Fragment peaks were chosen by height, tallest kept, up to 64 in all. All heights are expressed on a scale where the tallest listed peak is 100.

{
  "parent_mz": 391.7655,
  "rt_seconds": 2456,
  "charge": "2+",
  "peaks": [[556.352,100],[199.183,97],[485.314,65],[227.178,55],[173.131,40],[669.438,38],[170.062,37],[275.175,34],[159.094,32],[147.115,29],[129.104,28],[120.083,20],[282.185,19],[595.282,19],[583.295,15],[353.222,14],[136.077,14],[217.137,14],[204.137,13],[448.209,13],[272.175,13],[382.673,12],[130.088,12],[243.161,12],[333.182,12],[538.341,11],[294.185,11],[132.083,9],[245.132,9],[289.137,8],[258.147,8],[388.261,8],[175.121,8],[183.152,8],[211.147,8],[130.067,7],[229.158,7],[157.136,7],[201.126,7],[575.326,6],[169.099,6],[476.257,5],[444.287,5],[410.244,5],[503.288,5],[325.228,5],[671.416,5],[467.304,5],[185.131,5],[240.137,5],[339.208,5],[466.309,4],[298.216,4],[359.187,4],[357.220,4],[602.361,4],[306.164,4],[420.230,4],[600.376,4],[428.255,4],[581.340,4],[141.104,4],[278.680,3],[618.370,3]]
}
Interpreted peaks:
556.352	y6
199.183	a2
485.314	y5
227.178	b2
669.438	y7
275.175	y3
147.115	y1
129.104	y1-H2O
282.185	LAP internal
353.222	APLA internal
204.137	y2
130.088	y1-NH3
243.161	y5++
258.147	y3-NH3
388.261	y4
183.152	PL-CO internal
211.147	PL internal
157.136	LA-CO internal
169.099	AP internal
185.131	LA internal
339.208	PLAG internal
298.216	b3
141.104	AP-CO internal
278.680	y6++
Matches:
1) ILAPLAGK, probability 0.98
Modified residues: none; Monoisotopic mass: 781.5062 Da; Error: +13.1 ppm; Explained intensity: 59%; Bonds covered: 7 of 7; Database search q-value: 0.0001; Measured neutral mass: 781.516 Da; Residues the ladder does not order: none

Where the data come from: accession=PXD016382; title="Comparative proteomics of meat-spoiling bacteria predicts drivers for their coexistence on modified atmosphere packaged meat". Conditions of this sample: material: bacterial cells; medium: meat simulation medium; time: exponential growth phase. Digestion protease: trypsin. The measurements used Q Exactive HF-X as the mass spectrometer and HCD for fragmentation.